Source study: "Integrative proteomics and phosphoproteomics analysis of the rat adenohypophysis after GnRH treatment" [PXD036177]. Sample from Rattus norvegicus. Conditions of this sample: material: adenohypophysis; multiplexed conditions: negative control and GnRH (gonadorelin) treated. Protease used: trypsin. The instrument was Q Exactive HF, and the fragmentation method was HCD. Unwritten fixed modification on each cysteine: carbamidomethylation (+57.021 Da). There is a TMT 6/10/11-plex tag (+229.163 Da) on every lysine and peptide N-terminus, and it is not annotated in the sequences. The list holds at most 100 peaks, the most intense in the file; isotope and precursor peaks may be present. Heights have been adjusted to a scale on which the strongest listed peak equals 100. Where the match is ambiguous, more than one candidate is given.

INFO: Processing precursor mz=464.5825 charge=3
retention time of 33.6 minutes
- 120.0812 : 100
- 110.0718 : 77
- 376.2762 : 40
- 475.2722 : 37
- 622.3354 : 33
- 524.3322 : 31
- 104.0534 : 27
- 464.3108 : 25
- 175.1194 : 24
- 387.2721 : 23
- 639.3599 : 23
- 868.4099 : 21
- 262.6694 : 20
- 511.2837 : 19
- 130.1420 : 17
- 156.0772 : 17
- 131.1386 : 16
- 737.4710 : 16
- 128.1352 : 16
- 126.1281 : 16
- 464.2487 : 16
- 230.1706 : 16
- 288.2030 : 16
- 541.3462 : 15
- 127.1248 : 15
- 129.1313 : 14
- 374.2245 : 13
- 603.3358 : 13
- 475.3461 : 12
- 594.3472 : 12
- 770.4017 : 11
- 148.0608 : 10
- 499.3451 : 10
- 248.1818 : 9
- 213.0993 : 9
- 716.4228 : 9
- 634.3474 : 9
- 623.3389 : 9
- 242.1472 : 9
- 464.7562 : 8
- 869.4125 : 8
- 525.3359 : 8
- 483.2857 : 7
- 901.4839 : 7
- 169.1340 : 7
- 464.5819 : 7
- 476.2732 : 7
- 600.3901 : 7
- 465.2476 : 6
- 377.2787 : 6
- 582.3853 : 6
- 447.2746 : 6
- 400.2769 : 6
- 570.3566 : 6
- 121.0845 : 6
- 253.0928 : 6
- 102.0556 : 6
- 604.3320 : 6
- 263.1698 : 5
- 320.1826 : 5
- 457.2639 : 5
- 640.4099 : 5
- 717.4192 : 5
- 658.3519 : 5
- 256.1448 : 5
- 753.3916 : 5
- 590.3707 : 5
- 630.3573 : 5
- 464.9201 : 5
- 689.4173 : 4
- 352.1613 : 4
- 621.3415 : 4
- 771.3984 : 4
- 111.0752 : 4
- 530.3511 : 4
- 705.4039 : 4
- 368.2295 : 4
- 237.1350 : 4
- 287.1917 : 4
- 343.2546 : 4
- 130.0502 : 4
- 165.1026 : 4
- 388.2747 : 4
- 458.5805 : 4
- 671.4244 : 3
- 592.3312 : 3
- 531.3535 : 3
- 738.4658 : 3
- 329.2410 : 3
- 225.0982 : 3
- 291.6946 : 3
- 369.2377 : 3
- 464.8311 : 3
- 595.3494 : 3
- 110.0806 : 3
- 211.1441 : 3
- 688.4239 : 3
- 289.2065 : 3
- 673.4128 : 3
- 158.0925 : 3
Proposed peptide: GSTFMDHVLR
Estimated confidence: 99%
Modified residues: only the fixed ones; Elemental formula: C58[13C]4H99N16[15N]O17S; Precursor mass error: +1.9 ppm; Share of listed intensity explained: 63%; Cleavages seen: 9 of 9; From protein: ATP-citrate synthase (Acly, P16638); Location: 693-702; Protein's organism: Rattus norvegicus; Measured neutral mass: 1390.726 Da
Fragment matches:
m/z 104.0534: imm M
m/z 110.0718: imm H
m/z 111.0752: imm H isotope
m/z 120.0812: imm F
m/z 121.0845: imm F isotope
m/z 126.1281: tag reporter
m/z 127.1248: tag reporter
m/z 128.1352: tag reporter
m/z 129.1313: tag reporter
m/z 130.1420: tag reporter
m/z 131.1386: tag reporter
m/z 158.0925: y1-NH3
m/z 175.1194: y1
m/z 225.0982: DH-CO internal
m/z 230.1706: intact tag
m/z 237.1350: HV internal
m/z 253.0928: DH internal
m/z 262.6694: y4++
m/z 263.1698: y4++ isotope
m/z 287.1917: b1
m/z 288.2030: y2
m/z 289.2065: y2 isotope
m/z 320.1826: y5++
m/z 352.1613: DHV internal
m/z 374.2245: b2
m/z 387.2721: y3
m/z 388.2747: y3 isotope
m/z 447.2746: a3
m/z 457.2639: b3-H2O
m/z 458.5805: precursor-H2O+++
m/z 464.5819: precursor+++
m/z 464.9201: precursor+++ isotope
m/z 465.2476: DHVL internal
m/z 475.2722: b3
m/z 476.2732: b3 isotope
m/z 524.3322: y4
m/z 525.3359: y4 isotope
m/z 594.3472: a4
m/z 595.3494: a4 isotope
m/z 621.3415: y5-H2O
m/z 622.3354: b4
m/z 623.3389: b4 isotope
m/z 639.3599: y5
m/z 770.4017: y6
m/z 771.3984: y6 isotope
m/z 868.4099: b6
m/z 869.4125: b6 isotope